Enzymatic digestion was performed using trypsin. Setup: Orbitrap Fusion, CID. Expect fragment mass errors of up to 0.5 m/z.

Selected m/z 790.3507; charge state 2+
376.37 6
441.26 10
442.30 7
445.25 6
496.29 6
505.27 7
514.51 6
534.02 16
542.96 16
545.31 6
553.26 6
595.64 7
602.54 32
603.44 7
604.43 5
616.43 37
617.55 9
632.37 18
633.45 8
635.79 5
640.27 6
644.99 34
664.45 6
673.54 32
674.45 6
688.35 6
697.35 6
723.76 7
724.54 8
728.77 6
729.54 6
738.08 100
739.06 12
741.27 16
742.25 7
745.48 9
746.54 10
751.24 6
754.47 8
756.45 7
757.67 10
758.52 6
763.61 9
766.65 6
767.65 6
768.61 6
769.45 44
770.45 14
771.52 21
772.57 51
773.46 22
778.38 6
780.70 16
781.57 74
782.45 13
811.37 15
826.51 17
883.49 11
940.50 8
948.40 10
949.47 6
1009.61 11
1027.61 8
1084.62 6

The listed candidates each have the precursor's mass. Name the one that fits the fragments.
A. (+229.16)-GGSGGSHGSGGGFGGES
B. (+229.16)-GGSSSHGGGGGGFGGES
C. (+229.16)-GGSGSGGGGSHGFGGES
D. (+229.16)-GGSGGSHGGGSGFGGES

Choice D, (+229.16)-GGSGGSHGGGSGFGGES.

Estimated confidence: very strong, 99%
Peak assignments: 496.29 y5, 553.26 y6, 640.27 y7, 697.35 y8, 754.47 y9, 811.37 y10, 948.40 y11, 545.31 b5, 632.37 b6, 769.45 b7, 826.51 b8, 883.49 b9, 940.50 b10, 1027.61 b11, 1084.62 b12, 542.96 b12^2, 616.43 b13^2, 644.99 b14^2, 673.54 b15^2, 738.08 b16^2, 1009.61 b11-H2O, 781.57 parent-H2O^2, 633.45 b6 iso1, 770.45 b7 iso1, 949.47 y11 iso1